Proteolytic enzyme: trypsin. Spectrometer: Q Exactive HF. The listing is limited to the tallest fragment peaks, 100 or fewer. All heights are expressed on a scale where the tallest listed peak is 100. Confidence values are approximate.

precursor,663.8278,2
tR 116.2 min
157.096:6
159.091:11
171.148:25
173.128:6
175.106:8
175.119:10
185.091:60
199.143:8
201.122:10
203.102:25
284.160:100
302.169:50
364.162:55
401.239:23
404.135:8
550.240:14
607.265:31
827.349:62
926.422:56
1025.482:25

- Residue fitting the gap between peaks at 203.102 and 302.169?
  The separation is 99.067, consistent with valine (V) at residue mass 99.068.

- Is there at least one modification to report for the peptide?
  Affirmative: carbamidomethylation on C10.

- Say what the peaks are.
  364.162 [y_3+ +C(+57.02)GK]; 550.240 [y_4+ +W]; 607.265 [y_5+ +G]; 827.349 [y_7+ +GY]; 926.422 [y_8+ +V]; 1025.482 [y_9+ +V]; 203.102 [b_2+ +TT]; 302.169 [b_3+ +V]; 401.239 [b_4+ +V]; 185.091 [b_2-H2O+]; 284.160 [b_3-H2O+]; 175.106 [a_2+]; 157.096 [internal VG]; 171.148 [internal VV-CO]; 173.128 [internal TV-CO]; 199.143 [internal VV]; 201.122 [internal TV]; 404.135 [internal GWC(+57.02)]; 159.091 [imm W]

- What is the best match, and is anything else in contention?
  TTVVVGYGWC(+57.02)GK
Reliability: near certain

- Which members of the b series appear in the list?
  b2, b3 and b4.

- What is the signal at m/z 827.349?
  The annotation at m/z 827.349 is y_7+, which stands for the last 7 residues (GYGWCGK), charge 1+.